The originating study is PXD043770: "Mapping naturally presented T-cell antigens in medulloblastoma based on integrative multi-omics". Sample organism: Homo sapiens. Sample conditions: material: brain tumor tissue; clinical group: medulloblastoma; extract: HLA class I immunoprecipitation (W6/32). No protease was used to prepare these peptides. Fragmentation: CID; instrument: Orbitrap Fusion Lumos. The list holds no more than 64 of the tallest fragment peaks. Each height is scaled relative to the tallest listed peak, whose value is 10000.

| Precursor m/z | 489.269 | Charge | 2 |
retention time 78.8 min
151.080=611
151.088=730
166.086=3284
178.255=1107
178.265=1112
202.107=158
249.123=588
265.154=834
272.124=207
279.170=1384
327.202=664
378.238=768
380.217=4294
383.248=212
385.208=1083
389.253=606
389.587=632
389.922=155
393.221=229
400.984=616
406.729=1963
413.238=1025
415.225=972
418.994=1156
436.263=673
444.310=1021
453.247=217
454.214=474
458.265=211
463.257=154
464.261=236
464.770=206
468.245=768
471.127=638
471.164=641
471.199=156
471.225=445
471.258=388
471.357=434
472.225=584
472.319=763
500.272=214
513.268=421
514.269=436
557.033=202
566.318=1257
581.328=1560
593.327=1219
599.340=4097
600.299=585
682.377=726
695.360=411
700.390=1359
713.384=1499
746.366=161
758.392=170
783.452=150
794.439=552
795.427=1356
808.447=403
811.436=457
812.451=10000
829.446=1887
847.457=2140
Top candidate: AEALTNLVF (near certain)
PTMs: none
Calculated mass: 976.5229 Da
Bond coverage: 5 of 8
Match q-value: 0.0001
Protein match: Phosphoribosylformylglycinamidine synthase (PFAS, O15067)
Protein positions: 745-753
Neutral mass: 976.523 Da
Residues the ladder does not order: A1-A3, T5-N6
Matched peaks: 166.086 [y1] | 265.154 [y2] | 272.124 [b3] | 327.202 [internal NLV] | 378.238 [y3] | 385.208 [b4] | 468.245 [b5-H2O] | 593.327 [y5] | 600.299 [b6] | 713.384 [b7] | 794.439 [b8-H2O] | 795.427 [b8-NH3] | 812.451 [b8]
Probably mixed in: AVIESVTFL, 2+, precursor 489.78. Ions: 279.170 [y2] | 380.217 [y3] | 413.238 [b4] | 500.272 [b5] | 566.318 [y5] | 599.340 [b6] | 695.360 [y6] | 700.390 [b7] | 808.447 [y7] | 847.457 [b8]